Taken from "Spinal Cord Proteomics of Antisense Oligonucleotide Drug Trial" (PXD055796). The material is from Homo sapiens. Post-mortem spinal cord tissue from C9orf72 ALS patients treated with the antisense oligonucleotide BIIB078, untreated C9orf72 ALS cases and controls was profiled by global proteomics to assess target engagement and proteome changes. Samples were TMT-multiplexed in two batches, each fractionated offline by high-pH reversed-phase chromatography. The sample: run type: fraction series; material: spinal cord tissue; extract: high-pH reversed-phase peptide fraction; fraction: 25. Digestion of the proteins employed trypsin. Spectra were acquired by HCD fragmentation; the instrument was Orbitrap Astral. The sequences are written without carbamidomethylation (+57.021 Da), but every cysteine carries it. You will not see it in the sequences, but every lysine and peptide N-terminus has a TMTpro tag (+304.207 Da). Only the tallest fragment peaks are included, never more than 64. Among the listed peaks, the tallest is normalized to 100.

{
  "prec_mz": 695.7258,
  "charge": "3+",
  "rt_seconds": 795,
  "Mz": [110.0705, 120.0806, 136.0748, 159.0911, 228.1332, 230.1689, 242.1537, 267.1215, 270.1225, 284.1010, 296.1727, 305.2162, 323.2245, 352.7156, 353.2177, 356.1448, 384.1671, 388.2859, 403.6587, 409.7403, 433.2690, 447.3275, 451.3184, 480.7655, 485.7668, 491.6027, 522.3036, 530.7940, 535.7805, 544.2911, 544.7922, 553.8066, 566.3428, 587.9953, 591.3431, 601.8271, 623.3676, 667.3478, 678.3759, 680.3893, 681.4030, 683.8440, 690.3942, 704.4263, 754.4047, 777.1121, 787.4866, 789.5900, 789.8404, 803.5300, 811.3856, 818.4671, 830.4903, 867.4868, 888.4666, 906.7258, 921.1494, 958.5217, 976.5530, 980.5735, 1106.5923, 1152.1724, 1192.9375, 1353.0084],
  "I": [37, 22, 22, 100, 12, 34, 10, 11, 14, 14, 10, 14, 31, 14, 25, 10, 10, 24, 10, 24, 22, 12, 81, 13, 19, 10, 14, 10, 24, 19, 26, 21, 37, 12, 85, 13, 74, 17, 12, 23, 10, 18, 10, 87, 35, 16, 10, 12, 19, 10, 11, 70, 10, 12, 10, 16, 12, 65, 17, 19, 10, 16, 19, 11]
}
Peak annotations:
  451.32 y1 +K
  566.34 y2 +D
  623.37 y3 +G
  754.40 y4 +M
  867.49 y5 +I
  980.57 y6 +L
  433.27 b2 +GA
  591.34 b4 +SA
  704.43 b5 +I
  818.47 b6 +N
  228.13 internal IN
  159.09 immonium W
  305.22 whole tag
Best candidate: GASAINWTLIMGDK, high, 99%
Mods: only the fixed ones | Molecular formula: C81[13C]14H155N19[15N]4O26S | Precursor error: -1.4 ppm | Share of listed intensity explained: 43% | Bond coverage: 10 of 13 | Order taken from the database: G1-A2, S3-A4, W7-T8